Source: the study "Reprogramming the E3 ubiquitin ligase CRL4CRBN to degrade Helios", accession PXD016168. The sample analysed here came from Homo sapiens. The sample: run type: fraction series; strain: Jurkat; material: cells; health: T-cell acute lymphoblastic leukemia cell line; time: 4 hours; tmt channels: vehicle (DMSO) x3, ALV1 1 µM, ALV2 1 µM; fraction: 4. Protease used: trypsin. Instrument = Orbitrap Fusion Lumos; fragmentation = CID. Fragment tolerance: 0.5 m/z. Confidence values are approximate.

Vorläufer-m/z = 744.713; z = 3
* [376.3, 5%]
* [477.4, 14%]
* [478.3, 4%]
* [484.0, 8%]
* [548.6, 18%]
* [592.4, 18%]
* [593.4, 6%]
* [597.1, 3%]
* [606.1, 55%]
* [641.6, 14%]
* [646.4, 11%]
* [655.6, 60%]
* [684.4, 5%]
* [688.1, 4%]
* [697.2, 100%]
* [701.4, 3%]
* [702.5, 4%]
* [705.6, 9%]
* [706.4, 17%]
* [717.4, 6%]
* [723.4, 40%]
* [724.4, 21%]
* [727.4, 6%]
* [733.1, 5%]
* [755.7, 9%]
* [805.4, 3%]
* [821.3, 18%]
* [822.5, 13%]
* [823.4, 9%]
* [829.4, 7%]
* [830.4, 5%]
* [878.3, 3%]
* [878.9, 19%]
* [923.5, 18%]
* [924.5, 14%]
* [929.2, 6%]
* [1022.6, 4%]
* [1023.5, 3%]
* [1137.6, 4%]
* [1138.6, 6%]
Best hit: [+229.1629]-QGSPTEHEDVTVMDTK[+229.1629]
Certainty: very high, 99%
Formula: C88[13C]8H156N22[15N]2O34S | Organism: Homo sapiens | Precursor neutral mass: 2231.117 Da | Order taken from the database: Q1-E6
Fragment annotation: y1 376.3; y2 477.4; y2+i 478.3; b7^2 484.0; b8^2 548.6; y3 592.4; y3+i 593.4; b9^2 606.1; b10-H2O^2 646.4; b10^2 655.6; y10^2 702.5; y4 723.4; y4+i 724.4; b12^2 755.7; y5-NH3 805.4; b13^2 821.3; y5 822.5; b6 829.4; y6 923.5; y7 1022.6; y7+i 1023.5; y8 1137.6